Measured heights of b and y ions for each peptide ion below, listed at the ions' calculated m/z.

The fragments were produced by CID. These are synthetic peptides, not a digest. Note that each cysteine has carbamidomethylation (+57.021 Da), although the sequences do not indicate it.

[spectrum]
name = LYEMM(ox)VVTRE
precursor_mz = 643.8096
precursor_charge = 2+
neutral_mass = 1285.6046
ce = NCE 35
* 277.155=11 <b2>
* 304.162=31 <y2>
* 405.209=15 <y3>
* 406.197=6 <b3>
* 441.215=1 <y7 2+>
* 504.278=19 <y4>
* 505.736=5 <y8 2+>
* 537.238=18 <b4>
* 570.283=100 <b9 2+>
* 587.268=5 <y9 2+>
* 603.346=7 <y5>
* 684.273=3 <b5>
* 750.381=6 <y6>
* 783.342=18 <b6>
* 881.422=10 <y7>
* 882.410=17 <b7>
* 983.458=3 <b8>
* 1010.465=18 <y8>
* 1139.559=2 <b9>

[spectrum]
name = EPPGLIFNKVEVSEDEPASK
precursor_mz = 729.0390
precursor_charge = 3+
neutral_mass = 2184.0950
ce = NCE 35
* 234.145=3 <y2>
* 305.182=1 <y3>
* 381.177=3 <b4>
* 388.177=2 <y7 2+>
* 402.235=37 <y4>
* 431.693=13 <y8 2+>
* 481.227=22 <y9 2+>
* 494.261=2 <b5>
* 531.277=17 <y5>
* 545.749=5 <y10 2+>
* 548.313=2 <b10 2+>
* 595.283=5 <y11 2+>
* 607.345=3 <b6>
* 612.835=5 <b11 2+>
* 646.304=75 <y6>
* 659.330=7 <y12 2+>
* 662.369=10 <b12 2+>
* 705.885=4 <b13 2+>
* 716.352=8 <y13 2+>
* 754.413=2 <b7>
* 770.406=6 <b14 2+>
* 775.347=55 <y7>
* 789.886=54 <y14 2+>
* 827.920=5 <b15 2+>
* 846.428=57 <y15 2+>
* 862.379=100 <y8>
* 892.441=7 <b16 2+>
* 902.970=2 <y16 2+>
* 931.481=3 <y17 2+>
* 961.447=45 <y9>
* 976.486=2 <b18 2+>
* 980.007=29 <y18 2+>
* 1020.002=3 <b19 2+>
* 1090.490=28 <y10>
* 1095.620=1 <b10>
* 1189.558=2 <y11>

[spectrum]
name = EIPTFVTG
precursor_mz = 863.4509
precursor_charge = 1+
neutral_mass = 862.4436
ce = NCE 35
* 423.224=3 <y4>
* 524.271=2 <y5>
* 588.303=11 <b5>
* 621.324=100 <y6>
* 687.371=68 <b6>
* 788.419=32 <b7>

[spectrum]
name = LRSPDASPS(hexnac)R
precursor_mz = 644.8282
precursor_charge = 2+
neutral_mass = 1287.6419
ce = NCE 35
* 270.192=7 <b2>
* 357.224=6 <b3>
* 562.283=4 <y3>
* 569.304=100 <b5>
* 588.286=1 <y9 2+>
* 720.352=92 <y5>
* 727.373=6 <b7>
* 835.379=2 <y6>
* 932.432=11 <y7>
* 1019.464=19 <y8>
* 1114.537=4 <b9>

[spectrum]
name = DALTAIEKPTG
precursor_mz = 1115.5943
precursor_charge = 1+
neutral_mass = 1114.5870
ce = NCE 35
* 401.203=12 <b4>
* 402.235=25 <y4>
* 472.240=56 <b5>
* 531.277=24 <y5>
* 585.324=81 <b6>
* 644.361=12 <y6>
* 714.367=100 <b7>
* 715.398=16 <y7>
* 816.446=11 <y8>
* 842.462=19 <b8>
* 929.530=8 <y9>
* 939.515=23 <b9>
* 1000.567=44 <y10>
* 1040.562=26 <b10>

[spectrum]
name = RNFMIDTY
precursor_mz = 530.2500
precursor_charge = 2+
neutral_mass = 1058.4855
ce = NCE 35
* 182.081=41 <y1>
* 271.151=1 <b2>
* 283.129=29 <y2>
* 331.676=2 <b5 2+>
* 389.189=2 <b6 2+>
* 398.156=41 <y3>
* 418.220=3 <b3>
* 439.713=59 <b7 2+>
* 511.240=11 <y4>
* 549.260=21 <b4>
* 642.280=2 <y5>
* 662.344=91 <b5>
* 777.371=40 <b6>
* 878.419=100 <b7>

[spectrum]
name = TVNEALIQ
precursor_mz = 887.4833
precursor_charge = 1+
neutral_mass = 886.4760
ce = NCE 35
* 315.166=7 <b3>
* 444.209=3 <b4>
* 515.246=7 <b5>
* 573.324=3 <y5>
* 628.330=50 <b6>
* 687.367=8 <y6>
* 741.414=100 <b7>

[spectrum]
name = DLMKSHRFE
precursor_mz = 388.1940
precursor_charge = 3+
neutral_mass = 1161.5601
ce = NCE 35
* 148.060=2 <y1>
* 229.118=16 <b2>
* 295.129=5 <y2>
* 338.164=6 <y5 2+>
* 356.676=3 <b6 2+>
* 360.159=2 <b3>
* 402.212=33 <y6 2+>
* 434.727=3 <b7 2+>
* 451.230=9 <y3>
* 467.732=100 <y7 2+>
* 508.261=9 <b8 2+>
* 524.274=9 <y8 2+>
* 588.289=6 <y4>
* 675.321=21 <y5>

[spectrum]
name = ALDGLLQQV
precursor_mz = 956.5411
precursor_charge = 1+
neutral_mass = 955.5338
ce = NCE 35
* 357.177=10 <b4>
* 374.203=11 <y3>
* 470.261=18 <b5>
* 487.287=10 <y4>
* 583.345=24 <b6>
* 600.372=4 <y5>
* 657.393=4 <y6>
* 711.404=53 <b7>
* 772.420=9 <y7>
* 839.462=100 <b8>

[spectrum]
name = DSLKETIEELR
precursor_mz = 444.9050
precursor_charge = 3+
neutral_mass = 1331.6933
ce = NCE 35
* 175.119=14 <y1>
* 203.066=7 <b2>
* 273.648=14 <y4 2+>
* 288.203=8 <y2>
* 316.150=2 <b3>
* 330.190=7 <y5 2+>
* 337.671=6 <b6 2+>
* 380.714=9 <y6 2+>
* 394.213=15 <b7 2+>
* 417.246=25 <y3>
* 458.735=7 <b8 2+>
* 509.282=20 <y8 2+>
* 523.256=2 <b9 2+>
* 546.288=100 <y4>
* 565.824=32 <y9 2+>
* 579.798=1 <b10 2+>
* 609.340=1 <y10 2+>
* 659.372=2 <y5>
* 674.336=33 <b6>
* 787.420=12 <b7>
* 916.462=1 <b8>

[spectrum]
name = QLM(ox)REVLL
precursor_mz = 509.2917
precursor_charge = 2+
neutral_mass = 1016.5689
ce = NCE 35
* 245.186=27 <y2>
* 387.202=27 <b6 2+>
* 443.744=100 <b7 2+>
* 629.398=2 <y5>
* 674.329=2 <b5>
* 773.397=44 <b6>
* 776.433=4 <y6>
* 886.482=9 <b7>

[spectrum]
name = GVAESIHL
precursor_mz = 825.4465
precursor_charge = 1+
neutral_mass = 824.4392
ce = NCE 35
* 269.161=35 <y2>
* 357.177=2 <b4>
* 382.245=6 <y3>
* 444.209=3 <b5>
* 469.277=13 <y4>
* 557.293=10 <b6>
* 598.320=10 <y5>
* 669.357=18 <y6>
* 694.352=100 <b7>

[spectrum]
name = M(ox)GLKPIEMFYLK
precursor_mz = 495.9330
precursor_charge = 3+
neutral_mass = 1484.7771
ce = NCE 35
* 205.064=8 <b2>
* 260.197=19 <y2>
* 285.668=8 <y4 2+>
* 318.148=12 <b3>
* 328.694=12 <b6 2+>
* 351.188=27 <y5 2+>
* 393.215=46 <b7 2+>
* 423.260=35 <y3>
* 458.735=23 <b8 2+>
* 532.269=4 <b9 2+>
* 570.329=73 <y4>
* 584.825=27 <y9 2+>
* 613.801=15 <b10 2+>
* 641.367=15 <y10 2+>
* 656.380=15 <b6>
* 670.343=50 <b11 2+>
* 701.369=100 <y5>
* 785.423=35 <b7>
* 830.412=27 <y6>
* 916.463=4 <b8>